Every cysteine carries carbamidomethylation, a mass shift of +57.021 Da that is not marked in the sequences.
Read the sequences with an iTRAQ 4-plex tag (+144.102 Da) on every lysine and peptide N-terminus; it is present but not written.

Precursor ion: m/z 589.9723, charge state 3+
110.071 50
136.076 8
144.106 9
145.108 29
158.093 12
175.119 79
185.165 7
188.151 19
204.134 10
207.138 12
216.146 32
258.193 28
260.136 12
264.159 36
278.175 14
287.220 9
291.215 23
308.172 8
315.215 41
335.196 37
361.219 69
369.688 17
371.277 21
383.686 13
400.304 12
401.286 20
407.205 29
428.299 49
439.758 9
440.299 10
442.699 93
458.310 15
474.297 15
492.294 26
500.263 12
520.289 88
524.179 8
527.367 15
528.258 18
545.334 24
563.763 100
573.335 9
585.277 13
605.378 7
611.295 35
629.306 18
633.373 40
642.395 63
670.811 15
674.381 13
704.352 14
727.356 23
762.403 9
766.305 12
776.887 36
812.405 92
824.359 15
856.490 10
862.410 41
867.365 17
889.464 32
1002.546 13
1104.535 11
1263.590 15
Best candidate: AVLVDLEPGTMDSVR with a sodium ion in place of a proton (+21.982 Da) (unlocalised)
Confidence in the match: very likely
Precursor neutral mass: 1766.895 Da
Assigned peaks:
| m/z | ion |
|---|---|
| 145.108 | tag ion |
| 158.093 | y1-NH3 |
| 175.119 | y1 |
| 188.151 | a1 |
| 216.146 | b1 |
| 287.220 | a2 |
| 315.215 | b2 |
| 361.219 | y3 |
| 400.304 | a3 |
| 428.299 | b3 |
| 527.367 | b4 |
| 563.763 | y10++ |
| 642.395 | b5 |
| 670.811 | y12++ |
| 727.356 | y13++ |
| 776.887 | y14++ |
| 862.410 | y8 |

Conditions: The sample material stems from Mus musculus. Sample details: material: sperm; itraq mix: Cmtm4 knockout and wild type. Protease for the digest: trypsin. Data acquired on Q Exactive.